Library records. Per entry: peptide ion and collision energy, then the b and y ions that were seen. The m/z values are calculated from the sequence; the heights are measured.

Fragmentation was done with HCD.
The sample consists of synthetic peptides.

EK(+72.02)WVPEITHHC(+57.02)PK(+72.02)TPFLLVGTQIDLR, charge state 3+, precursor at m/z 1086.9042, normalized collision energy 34
175.12 | 239 = y1
288.20 | 676 = y2
330.17 | 1000 = b2
403.23 | 48 = y3
516.25 | 640 = b3
516.31 | 27 = y4
615.31 | 98 = b4
644.37 | 23 = y5
745.42 | 32 = y6
802.44 | 339 = y7
901.51 | 282 = y8
1014.59 | 263 = y9
1127.68 | 133 = y10
1371.80 | 540 = y12
1472.85 | 115 = y13
1486.25 | 32 = b24^2
1672.96 | 26 = y14
1770.02 | 321 = y15

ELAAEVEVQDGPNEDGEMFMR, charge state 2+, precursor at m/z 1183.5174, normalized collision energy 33
175.12 | 250 = y1
243.13 | 106 = b2
306.16 | 86 = y2
314.17 | 133 = b3
385.21 | 142 = b4
453.23 | 162 = y3
514.25 | 222 = b5
584.27 | 95 = y4
613.32 | 96 = b6
742.36 | 156 = b7
770.33 | 509 = y6
885.36 | 104 = y7
1014.40 | 56 = y8
1225.50 | 235 = y10
1282.52 | 1000 = y11
1397.55 | 357 = y12
1525.60 | 262 = y13
1624.67 | 177 = y14
1753.72 | 112 = y15
1852.78 | 124 = y16

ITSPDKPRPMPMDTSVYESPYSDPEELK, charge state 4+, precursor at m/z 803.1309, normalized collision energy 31
147.11 | 483 = y1
215.14 | 169 = b2
260.20 | 131 = y2
299.17 | 134 = b8^3
302.17 | 219 = b3
308.17 | 187 = y5^2
370.20 | 120 = b7^2
375.20 | 185 = b10^3
389.24 | 77 = y3
409.20 | 437 = y7^2
518.28 | 157 = y4
523.26 | 41 = b14^3
539.26 | 478 = y9^2
552.27 | 36 = b15^3
585.29 | 49 = b16^3
615.33 | 1000 = y5
642.35 | 73 = b6
682.66 | 36 = b18^3
730.36 | 54 = y6
733.86 | 97 = b13^2
739.40 | 682 = b7
784.38 | 28 = b14^2
817.39 | 724 = y7
827.90 | 657 = b15^2
877.43 | 839 = b16^2
895.50 | 34 = b8
958.97 | 343 = b17^2
980.46 | 324 = y8
995.44 | 83 = y17^2
1021.80 | 78 = b27^3
1023.49 | 250 = b18^2
1067.00 | 161 = b19^2
1077.51 | 578 = y9
1109.48 | 28 = y19^2
1123.59 | 89 = b10
1220.65 | 35 = b11
1293.58 | 305 = y11
1456.65 | 23 = y12

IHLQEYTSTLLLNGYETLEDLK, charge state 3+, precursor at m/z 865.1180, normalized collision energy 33
147.11 | 94 = y1
251.15 | 54 = b2
260.20 | 89 = y2
311.17 | 11 = b5^2
364.23 | 34 = b3
375.22 | 58 = y3
392.70 | 13 = b6^2
424.22 | 14 = y7^2
443.23 | 84 = b7^2
492.29 | 28 = b4
504.27 | 54 = y4
505.76 | 10 = y8^2
617.35 | 40 = y5
621.34 | 76 = b5
718.40 | 89 = y6
784.40 | 98 = b6
847.44 | 58 = y7
885.45 | 64 = b7
972.48 | 21 = b8
1010.50 | 57 = y8
1067.53 | 91 = y9
1073.53 | 102 = b9
1115.56 | 1000 = y19^2
1186.61 | 80 = b10
1299.69 | 60 = b11

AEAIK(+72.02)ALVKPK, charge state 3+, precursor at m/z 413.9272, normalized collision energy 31
147.11 | 566 = y1
201.09 | 1000 = b2
244.17 | 758 = y2
272.12 | 183 = b3
292.71 | 17 = y5^2
328.23 | 11 = y6^2
328.68 | 10 = b6^2
372.26 | 285 = y3
428.29 | 628 = y7^2
471.33 | 224 = y4
484.83 | 383 = y8^2
520.35 | 776 = y9^2
584.41 | 337 = y5
584.87 | 104 = y10^2
585.32 | 33 = b5
655.45 | 749 = y6
769.45 | 13 = b7
855.57 | 448 = y7
968.65 | 31 = y8

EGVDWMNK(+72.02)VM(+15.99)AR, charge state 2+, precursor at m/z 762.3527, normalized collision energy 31
175.12 | 917 = y1
187.07 | 526 = b2
246.16 | 304 = y2
286.14 | 204 = b3
393.19 | 399 = y3
469.23 | 64 = y7^2
492.26 | 352 = y4
587.25 | 189 = b5
692.38 | 195 = y5
718.29 | 59 = b6
806.42 | 1000 = y6
937.46 | 689 = y7
1123.54 | 237 = y8
1131.51 | 33 = b9
1238.57 | 284 = y9
1349.59 | 24 = b11

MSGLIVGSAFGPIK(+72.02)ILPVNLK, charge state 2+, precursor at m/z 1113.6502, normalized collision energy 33
147.11 | 62 = y1
219.08 | 84 = b2
276.10 | 280 = b3
374.24 | 178 = y3
389.19 | 404 = b4
502.27 | 115 = b5
570.36 | 1000 = y5
683.45 | 354 = y6
996.65 | 138 = y8
1206.78 | 113 = y10
1263.80 | 221 = y11
1410.87 | 144 = y12
1625.96 | 232 = y15
1725.03 | 135 = y16

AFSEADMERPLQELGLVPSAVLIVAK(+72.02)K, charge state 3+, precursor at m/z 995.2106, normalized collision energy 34
147.11 | 39 = y1
219.11 | 99 = b2
306.14 | 42 = b3
347.23 | 96 = y2
418.27 | 130 = y3
435.19 | 32 = b4
506.22 | 14 = b5
517.33 | 158 = y4
549.35 | 93 = y10^2
621.25 | 38 = b6
630.42 | 142 = y5
688.32 | 29 = b12^2
743.50 | 141 = y6
752.29 | 19 = b7
752.84 | 147 = b13^2
809.38 | 25 = b14^2
837.89 | 89 = b15^2
842.57 | 60 = y7
881.33 | 21 = b8
894.44 | 18 = b16^2
913.61 | 65 = y8
1000.64 | 77 = y9
1037.44 | 220 = b9
1097.69 | 1000 = y10
1196.76 | 110 = y11
1239.70 | 23 = y22^2
1247.57 | 57 = b11
1309.85 | 21 = y12
1366.87 | 67 = y13
1375.63 | 70 = b12
1504.67 | 77 = b13
1674.78 | 88 = b15
1787.86 | 73 = b16
1886.93 | 58 = b17

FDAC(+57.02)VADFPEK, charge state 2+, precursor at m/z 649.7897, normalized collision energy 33
147.11 | 1000 = y1
263.10 | 406 = b2
276.16 | 414 = y2
373.21 | 510 = y3
520.28 | 243 = y4
706.34 | 263 = y6
805.41 | 174 = y7
1036.48 | 127 = y9

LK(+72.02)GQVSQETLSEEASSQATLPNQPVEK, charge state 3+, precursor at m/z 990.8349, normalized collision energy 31
147.11 | 71 = y1
276.16 | 114 = y2
314.21 | 188 = b2
371.23 | 30 = b3
406.22 | 50 = y7^2
462.76 | 15 = y8^2
471.75 | 34 = b8^2
472.28 | 588 = y4
499.29 | 112 = b4
522.27 | 39 = b9^2
578.81 | 37 = b10^2
598.36 | 191 = b5
600.34 | 46 = y5
622.33 | 21 = b11^2
656.35 | 9 = y12^2
685.39 | 37 = b6
714.38 | 44 = y6
751.37 | 39 = b13^2
786.89 | 38 = b14^2
811.43 | 1000 = y7
813.45 | 185 = b7
873.92 | 18 = b16^2
924.51 | 199 = y8
937.95 | 7 = b17^2
942.49 | 63 = b8
1025.56 | 257 = y9
1043.54 | 53 = b9
1096.60 | 119 = y10
1156.62 | 70 = b10
1224.66 | 31 = y11
1243.65 | 38 = b11
1250.11 | 4 = b23^2
1311.69 | 61 = y12
1372.70 | 30 = b12
1398.72 | 35 = y13
1501.74 | 4 = b13
1572.78 | 26 = b14
1598.80 | 10 = y15
1659.81 | 2 = b15
1746.84 | 5 = b16
1814.88 | 5 = y17

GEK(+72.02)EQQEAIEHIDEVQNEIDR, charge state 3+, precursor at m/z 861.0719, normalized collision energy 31
175.12 | 1000 = y1
187.07 | 241 = b2
202.12 | 32 = y3^2
290.15 | 235 = y2
387.19 | 949 = b3
403.23 | 248 = y3
516.23 | 656 = b4
532.27 | 149 = y4
543.26 | 34 = b9^2
646.32 | 186 = y5
684.33 | 300 = y11^2
748.85 | 111 = y12^2
772.35 | 145 = b6
774.37 | 199 = y6
790.37 | 56 = b13^2
805.39 | 184 = y13^2
840.91 | 440 = y14^2
873.44 | 168 = y7
901.39 | 36 = b7
905.43 | 383 = y15^2
969.46 | 417 = y16^2
972.43 | 18 = b8
1002.49 | 199 = y8
1025.47 | 501 = b17^2
1033.49 | 309 = y17^2
1085.51 | 25 = b9
1089.99 | 97 = b18^2
1098.01 | 975 = y18^2
1117.51 | 567 = y9
1198.07 | 271 = y19^2
1230.60 | 210 = y10
1367.66 | 61 = y11
1496.70 | 192 = y12
1609.78 | 8 = y13

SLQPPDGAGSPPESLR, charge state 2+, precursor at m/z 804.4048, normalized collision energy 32
175.12 | 42 = y1
201.12 | 79 = b2
288.20 | 4 = y2
329.18 | 46 = b3
375.24 | 27 = y3
426.23 | 12 = b4
504.28 | 8 = y4
591.79 | 61 = y12^2
601.33 | 10 = y5
640.32 | 1000 = y13^2
695.34 | 61 = b7
698.38 | 137 = y6
704.35 | 3 = y14^2
766.37 | 1 = b8
785.42 | 16 = y7
842.44 | 57 = y8
910.43 | 8 = b10
913.47 | 13 = y9
970.50 | 69 = y10
1085.52 | 23 = y11
1104.53 | 1 = b12
1182.57 | 72 = y12
1279.63 | 171 = y13
1407.69 | 1 = y14